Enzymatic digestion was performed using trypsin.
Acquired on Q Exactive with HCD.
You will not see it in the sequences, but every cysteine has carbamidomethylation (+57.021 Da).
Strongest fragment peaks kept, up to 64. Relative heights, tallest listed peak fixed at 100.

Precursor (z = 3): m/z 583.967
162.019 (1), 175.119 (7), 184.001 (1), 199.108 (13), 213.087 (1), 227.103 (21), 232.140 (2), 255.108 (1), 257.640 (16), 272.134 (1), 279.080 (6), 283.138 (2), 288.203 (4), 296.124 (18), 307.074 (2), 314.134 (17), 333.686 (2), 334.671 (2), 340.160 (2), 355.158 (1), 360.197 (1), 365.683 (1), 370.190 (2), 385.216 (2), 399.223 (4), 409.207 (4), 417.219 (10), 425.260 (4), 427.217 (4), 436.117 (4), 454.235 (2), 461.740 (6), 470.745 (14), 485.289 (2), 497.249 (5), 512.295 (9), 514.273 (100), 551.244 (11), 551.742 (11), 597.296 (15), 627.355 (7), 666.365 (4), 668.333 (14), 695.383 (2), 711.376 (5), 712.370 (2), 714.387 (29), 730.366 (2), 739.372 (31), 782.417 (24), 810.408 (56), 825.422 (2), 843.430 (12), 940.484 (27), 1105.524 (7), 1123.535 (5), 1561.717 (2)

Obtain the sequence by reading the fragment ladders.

The precursor ion at m/z 583.967 carries charge 3+, so its neutral mass is 1748.879 Da.

y ladder as read from the C-terminus, with water plus a proton (19.018) as the base:
y1 175.119: +156.101 = R
y2 232.140: +57.021 = G
y3 360.197: +128.057 = Q
y4 417.219: +57.022 = G
y5 514.273: +97.054 = P
y6 627.355: +113.082 = L/I
y7 714.387: +87.032 = S
y8 843.430: +129.043 = E
y9 940.484: +97.054 = P
Whole peptide (MH+) minus the last y ion: 809.40 = a stretch that the mass alone does not identify

b fragments, read from the N-terminus, starting with one proton (1.007):
b2 272.134: +271.127 = perhaps D + R (order unknown)
b3 385.216: +113.082 = L/I
b5 597.296: +212.080 = perhaps D + P (order unknown)
b6 668.333: +71.037 = A
b7 739.372: +71.039 = A
b8 810.408: +71.036 = A
b? 1123.535: +313.127 = a stretch that the mass alone does not identify

From these steps alone: [271.127 Da]L[212.080 Da]AAAPESLPGQGR. Read L as L or I.

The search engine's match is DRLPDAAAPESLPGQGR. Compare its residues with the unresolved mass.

DR accounts for the 271.127 gap (calc. 271.128).
PD accounts for the 212.080 gap (calc. 212.080).
Its calculated mass is 1748.881 Da, and the precursor gives 1748.879.

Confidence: secure
Peak identities: y1 (175.12), int PE-CO (199.11), int PD (213.09), int PE (227.10), y2 (232.14), b2-NH3 (255.11), y5^2 (257.64), b2 (272.13), int PGQ (283.14), int PES-H2O (296.12), int PES (314.13), b6^2 (334.67), int PGQG (340.16), int PDAA (355.16), y3 (360.20), b7^2 (370.19), b3 (385.22), y4 (417.22), int PESL (427.22), b9^2 (454.24), y9-H2O^2 (461.74), y9^2 (470.75), y5-NH3 (497.25), y5 (514.27), b5 (597.30), y6 (627.36), b6 (668.33), a7 (711.38), y7 (714.39), b7 (739.37), a8 (782.42), b8 (810.41), y8-H2O (825.42), y8 (843.43), y9 (940.48), b11-H2O (1105.52), b11 (1123.54)